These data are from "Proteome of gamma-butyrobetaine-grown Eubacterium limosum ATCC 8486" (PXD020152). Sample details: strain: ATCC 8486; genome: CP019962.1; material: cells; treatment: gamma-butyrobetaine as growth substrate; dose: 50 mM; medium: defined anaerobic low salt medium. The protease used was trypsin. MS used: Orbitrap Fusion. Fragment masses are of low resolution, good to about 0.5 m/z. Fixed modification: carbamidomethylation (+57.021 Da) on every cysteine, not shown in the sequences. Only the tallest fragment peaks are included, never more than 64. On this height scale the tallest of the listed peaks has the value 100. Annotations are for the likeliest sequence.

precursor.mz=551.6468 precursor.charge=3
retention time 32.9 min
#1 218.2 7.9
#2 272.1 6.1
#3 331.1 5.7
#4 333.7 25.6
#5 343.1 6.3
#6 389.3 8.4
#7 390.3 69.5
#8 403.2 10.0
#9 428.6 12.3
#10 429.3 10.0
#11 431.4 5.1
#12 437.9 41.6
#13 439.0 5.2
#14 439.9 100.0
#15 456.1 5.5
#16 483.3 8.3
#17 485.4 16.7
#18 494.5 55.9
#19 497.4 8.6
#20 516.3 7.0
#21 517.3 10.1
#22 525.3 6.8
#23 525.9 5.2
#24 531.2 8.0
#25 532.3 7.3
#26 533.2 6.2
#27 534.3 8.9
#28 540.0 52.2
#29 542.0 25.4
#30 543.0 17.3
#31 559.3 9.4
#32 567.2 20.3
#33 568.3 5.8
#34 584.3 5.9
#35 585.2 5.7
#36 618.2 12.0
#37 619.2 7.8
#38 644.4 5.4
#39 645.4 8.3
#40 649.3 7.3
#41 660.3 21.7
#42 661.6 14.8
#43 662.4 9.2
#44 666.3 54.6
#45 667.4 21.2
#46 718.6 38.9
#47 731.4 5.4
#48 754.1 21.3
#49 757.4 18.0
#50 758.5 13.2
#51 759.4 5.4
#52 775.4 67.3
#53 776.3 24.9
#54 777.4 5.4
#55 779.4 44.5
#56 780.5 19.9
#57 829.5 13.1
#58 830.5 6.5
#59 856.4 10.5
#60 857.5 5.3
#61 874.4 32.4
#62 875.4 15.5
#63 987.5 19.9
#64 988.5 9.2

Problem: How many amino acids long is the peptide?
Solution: Number of residues: 15.

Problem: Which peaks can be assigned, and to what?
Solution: y2 +AK at 218.2 | y3 +I at 331.1 | y5 +DI at 559.3 | y6 +T at 660.3 | y7 +D at 775.4 | y8 +V at 874.4 | y8++ at 437.9 | y9 +L at 987.5 | y9++ at 494.5 | b5 at 567.2 | b6 +V at 666.3 | b7 +L at 779.4 | b7++ at 390.3 | b8++ +V at 439.9 | b9++ +D at 497.4 | b13++ at 718.6 | y8-H2O at 856.4 | y9-H2O++ at 485.4 | b6-NH3 at 649.3 | b14++ or y14-H2O++ at 754.1 | b5 iso1 at 568.3 | b6 iso1 at 667.4 | y7 iso1 at 776.3 | b7 iso1 at 780.5 | y8-H2O iso1 at 857.5 | y8 iso1 at 875.4 | y9 iso1 at 988.5

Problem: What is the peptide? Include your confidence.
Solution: {"QNPNLVLVDTDIIAK": 0.99}

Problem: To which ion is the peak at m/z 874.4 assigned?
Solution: It is y8 at m/z 874.4: the last 8 residues (VDTDIIAK), charge 1+.

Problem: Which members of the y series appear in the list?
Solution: y2, y3, y5, y6, y7, y8 and y9.

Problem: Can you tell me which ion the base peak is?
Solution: The signal at m/z 439.9 is annotated b8++: the first 8 residues (QNPNLVLV), charge 2+.

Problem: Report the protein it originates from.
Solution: Glycerol dehydrogenase (PTZ04_04905, A0ABT5UKZ9), residues 145 to 159; the same sequence is also encoded elsewhere (other genes: 1).